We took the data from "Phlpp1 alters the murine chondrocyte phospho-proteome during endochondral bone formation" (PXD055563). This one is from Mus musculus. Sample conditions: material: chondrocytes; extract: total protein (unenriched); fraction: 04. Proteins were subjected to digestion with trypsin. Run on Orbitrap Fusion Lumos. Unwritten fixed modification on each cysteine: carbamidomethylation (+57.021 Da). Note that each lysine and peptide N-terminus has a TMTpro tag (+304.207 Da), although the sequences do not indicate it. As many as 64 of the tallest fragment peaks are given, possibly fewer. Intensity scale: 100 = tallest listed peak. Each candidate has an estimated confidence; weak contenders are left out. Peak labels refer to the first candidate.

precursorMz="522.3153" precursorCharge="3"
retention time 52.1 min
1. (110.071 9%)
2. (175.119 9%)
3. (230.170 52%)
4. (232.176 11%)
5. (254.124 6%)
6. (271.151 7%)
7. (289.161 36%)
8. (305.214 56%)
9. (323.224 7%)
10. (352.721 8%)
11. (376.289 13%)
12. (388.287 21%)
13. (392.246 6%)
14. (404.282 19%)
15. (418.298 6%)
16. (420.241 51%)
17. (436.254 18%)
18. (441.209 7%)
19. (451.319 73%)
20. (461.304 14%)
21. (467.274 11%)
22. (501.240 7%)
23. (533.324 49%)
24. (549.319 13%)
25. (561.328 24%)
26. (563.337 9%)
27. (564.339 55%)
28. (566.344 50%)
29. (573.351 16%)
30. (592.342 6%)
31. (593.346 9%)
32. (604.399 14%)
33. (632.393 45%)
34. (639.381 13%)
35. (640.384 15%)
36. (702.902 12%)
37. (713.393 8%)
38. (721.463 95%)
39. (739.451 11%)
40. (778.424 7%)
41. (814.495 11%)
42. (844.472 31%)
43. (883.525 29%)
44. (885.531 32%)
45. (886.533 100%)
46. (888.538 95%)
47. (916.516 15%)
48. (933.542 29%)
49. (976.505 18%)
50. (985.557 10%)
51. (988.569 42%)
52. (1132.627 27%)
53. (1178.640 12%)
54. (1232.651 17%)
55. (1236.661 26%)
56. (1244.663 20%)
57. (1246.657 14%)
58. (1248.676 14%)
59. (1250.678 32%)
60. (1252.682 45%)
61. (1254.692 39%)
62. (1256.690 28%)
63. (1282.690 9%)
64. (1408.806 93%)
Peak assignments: 451.319 y1 +K; 721.463 y3 +NR; 933.542 y5 +PD; 467.274 y5(2+); 573.351 y7(2+) +LV; 420.241 b1 +D; 533.324 b2 +L; 632.393 b3 +V; 844.472 b5 +PD; 352.721 y3-17(2+); 916.516 y5-17; 392.246 a1; 604.399 a3; 305.214 whole tag
Likeliest peptide: DLVPDNRK (prob. 98%)
Mods: only the fixed ones
Elemental formula: C56[13C]14H119N15[15N]4O20
Calculated mass: 1563.9230 Da
Share of listed intensity explained: 30%
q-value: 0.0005
Protein: RNA transcription, translation and transport factor protein (RTRAF, Q9CQE8)
Organism: Mus musculus
Measured neutral mass: 1563.924 Da
Order not fixed by the main ion series: P4-D5, N6-R7